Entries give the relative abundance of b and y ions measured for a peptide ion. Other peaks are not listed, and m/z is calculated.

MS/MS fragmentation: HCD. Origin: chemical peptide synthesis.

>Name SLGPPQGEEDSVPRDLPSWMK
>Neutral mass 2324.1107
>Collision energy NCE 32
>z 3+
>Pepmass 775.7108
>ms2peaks
147.11[55] y_1;
201.12[38] b_2;
258.14[33] b_3;
278.15[13] y_2;
355.20[5] b_4;
452.25[5] b_5;
565.29[11] y_9^2;
614.83[2] y_10^2;
658.34[39] y_11^2;
715.86[1] y_12^2;
761.40[11] y_6;
780.38[21] y_13^2;
839.41[5] b_16^2;
844.90[8] y_14^2;
873.41[15] y_15^2;
887.93[5] b_17^2;
895.42[12] b_9;
937.44[20] y_16^2;
985.97[100] y_17^2;
1032.53[3] y_8;
1034.49[7] y_18^2;
1063.00[20] y_19^2;
1097.47[1] b_11;
1129.58[5] y_9;
1228.65[1] y_10;
1293.60[11] b_13;
1315.68[2] y_11

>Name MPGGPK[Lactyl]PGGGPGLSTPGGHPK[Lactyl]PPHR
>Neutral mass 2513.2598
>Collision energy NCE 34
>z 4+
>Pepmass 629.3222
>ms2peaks
175.12[28] y_1;
229.10[1] b_2;
253.65[1] y_4^2;
286.12[2] b_3;
312.18[1] y_2;
320.66[5] b_6^2;
343.14[5] b_4;
369.19[6] b_7^2;
384.54[5] y_10^3;
397.70[5] b_8^2;
402.23[22] y_6^2;
409.23[4] y_3;
426.21[9] b_9^2;
440.20[2] b_5;
454.72[7] b_10^2;
470.76[6] y_7^2;
499.27[5] y_8^2;
503.24[11] b_11^2;
506.28[50] y_4;
527.78[8] y_9^2;
531.76[5] b_12^2;
536.29[12] y_15^3;
576.31[89] y_10^2;
625.66[8] y_19^3;
626.83[23] y_11^2;
631.81[1] b_14^2;
640.31[46] b_6;
670.34[36] b_21^3;
670.35[36] y_12^2;
706.40[5] y_5;
726.89[13] y_13^2;
755.40[21] y_14^2;
794.39[5] b_8;
803.45[100] y_6;
803.93[12] y_15^2;
832.44[8] y_16^2;
851.41[16] b_9;
856.41[2] b_19^2;
889.46[6] y_18^2;
908.43[44] b_10;
937.98[4] y_19^2;
940.51[4] y_7;
997.53[2] y_8;
1054.55[7] y_9;
1062.50[31] b_12;
1151.61[24] y_10;
1175.59[2] b_13;
1252.65[2] y_11;
1339.69[3] y_12

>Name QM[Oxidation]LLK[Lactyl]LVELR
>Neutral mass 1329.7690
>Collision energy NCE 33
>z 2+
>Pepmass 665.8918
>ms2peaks
175.12[46] y_1;
276.10[19] b_2;
288.20[50] y_2;
389.19[14] b_3;
415.26[3] y_6^2;
417.25[36] y_3;
502.27[4] b_4;
516.31[30] y_4;
629.40[90] y_5;
829.51[100] y_6;
942.60[51] y_7;
1055.68[80] y_8